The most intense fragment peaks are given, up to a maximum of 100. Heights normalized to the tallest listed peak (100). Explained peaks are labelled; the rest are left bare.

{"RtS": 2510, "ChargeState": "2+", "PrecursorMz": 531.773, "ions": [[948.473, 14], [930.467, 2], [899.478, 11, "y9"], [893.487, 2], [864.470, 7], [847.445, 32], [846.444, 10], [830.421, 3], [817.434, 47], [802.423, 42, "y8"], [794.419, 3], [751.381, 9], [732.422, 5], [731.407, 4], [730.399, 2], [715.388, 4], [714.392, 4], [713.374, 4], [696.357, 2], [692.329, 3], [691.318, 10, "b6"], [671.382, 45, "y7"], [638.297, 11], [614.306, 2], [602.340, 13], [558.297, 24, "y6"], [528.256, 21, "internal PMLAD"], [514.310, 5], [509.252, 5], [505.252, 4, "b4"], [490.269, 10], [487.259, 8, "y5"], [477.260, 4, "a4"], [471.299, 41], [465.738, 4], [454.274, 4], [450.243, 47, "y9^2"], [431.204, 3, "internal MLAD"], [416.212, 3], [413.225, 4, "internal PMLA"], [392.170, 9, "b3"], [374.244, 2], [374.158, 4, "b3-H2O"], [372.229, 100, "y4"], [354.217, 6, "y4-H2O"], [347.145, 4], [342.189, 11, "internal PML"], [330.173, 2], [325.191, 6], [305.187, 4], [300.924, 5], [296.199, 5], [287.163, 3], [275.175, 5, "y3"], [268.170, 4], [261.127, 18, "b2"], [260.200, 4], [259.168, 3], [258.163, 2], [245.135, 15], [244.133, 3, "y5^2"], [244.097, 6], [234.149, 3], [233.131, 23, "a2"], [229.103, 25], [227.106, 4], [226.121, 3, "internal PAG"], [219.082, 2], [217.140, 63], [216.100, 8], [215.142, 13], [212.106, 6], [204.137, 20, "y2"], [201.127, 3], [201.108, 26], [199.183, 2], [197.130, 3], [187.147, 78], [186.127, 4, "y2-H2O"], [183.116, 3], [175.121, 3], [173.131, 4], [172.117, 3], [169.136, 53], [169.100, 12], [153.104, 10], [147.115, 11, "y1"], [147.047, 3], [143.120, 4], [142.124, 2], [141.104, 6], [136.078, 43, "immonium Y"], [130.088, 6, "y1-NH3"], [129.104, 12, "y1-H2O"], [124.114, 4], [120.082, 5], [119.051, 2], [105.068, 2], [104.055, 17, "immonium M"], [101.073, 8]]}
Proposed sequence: YPMLADPAGK (0.99)
Formula: C48H75N11O14S
Matched intensity: 43%
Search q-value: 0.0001
Observed mass: 1061.531 Da

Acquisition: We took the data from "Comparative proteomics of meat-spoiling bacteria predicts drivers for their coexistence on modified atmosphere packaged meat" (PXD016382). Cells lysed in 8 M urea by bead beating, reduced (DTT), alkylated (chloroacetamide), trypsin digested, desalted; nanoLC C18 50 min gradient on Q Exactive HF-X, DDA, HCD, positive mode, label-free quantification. Conditions of this sample: material: bacterial cells; medium: meat simulation medium; time: exponential growth phase. The digesting enzyme was trypsin. MS/MS on Q Exactive HF-X, fragmentation by HCD.